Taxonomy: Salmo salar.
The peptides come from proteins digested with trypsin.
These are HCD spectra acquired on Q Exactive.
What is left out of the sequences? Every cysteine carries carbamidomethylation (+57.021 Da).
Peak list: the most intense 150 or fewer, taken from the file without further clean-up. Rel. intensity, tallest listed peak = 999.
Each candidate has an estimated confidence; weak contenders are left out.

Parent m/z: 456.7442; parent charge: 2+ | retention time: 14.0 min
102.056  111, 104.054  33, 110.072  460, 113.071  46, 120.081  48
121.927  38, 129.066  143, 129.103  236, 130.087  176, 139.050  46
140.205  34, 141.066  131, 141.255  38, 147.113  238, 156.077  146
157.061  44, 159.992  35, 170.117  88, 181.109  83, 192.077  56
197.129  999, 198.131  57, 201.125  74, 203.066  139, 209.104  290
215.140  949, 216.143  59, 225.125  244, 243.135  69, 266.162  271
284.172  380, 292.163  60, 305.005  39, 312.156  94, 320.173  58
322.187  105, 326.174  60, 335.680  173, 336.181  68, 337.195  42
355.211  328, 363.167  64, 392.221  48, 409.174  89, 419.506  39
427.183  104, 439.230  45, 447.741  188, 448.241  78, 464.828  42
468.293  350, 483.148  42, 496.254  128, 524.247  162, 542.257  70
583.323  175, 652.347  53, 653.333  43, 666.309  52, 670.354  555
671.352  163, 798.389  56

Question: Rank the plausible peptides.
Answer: ELSDIAHK (confidence 0.99)

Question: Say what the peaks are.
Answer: y1 (147.11), y2 (284.17), y3 (355.21), y4 (468.29), y5 (583.32), y5^2+ (292.16), y6 (670.35), y6^2+ (335.68), y7^2+ (392.22), b2 (243.14), y1-18 (129.10), y1-17 (130.09), y2-18 (266.16), y6-18 (652.35), y6-17 (653.33), b2-18 (225.13), b3-18 (312.16), b4-18 (427.18), a1 (102.06), a2 (215.14), precursor-18^2+ (447.74), internal AH-28 (181.11), internal LS (201.13), internal SD (203.07), internal AH (209.10), internal IAH (322.19), imm. H (110.07), a2 iso1 (216.14), y6^2+ iso1 (336.18), precursor-18^2+ iso1 (448.24), y6 iso1 (671.35)

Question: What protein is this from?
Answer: Fructose-bisphosphate aldolase (aldA, I0J1J3), residues 15 to 22 (shared; other genes: 1).

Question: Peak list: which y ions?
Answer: y1, y2, y3, y4, y5, y6 and y7.

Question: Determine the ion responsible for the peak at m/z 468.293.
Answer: The signal at m/z 468.293 corresponds to y4, namely the last 4 residues (IAHK), charge 1+.

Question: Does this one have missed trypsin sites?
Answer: Missed sites: 0.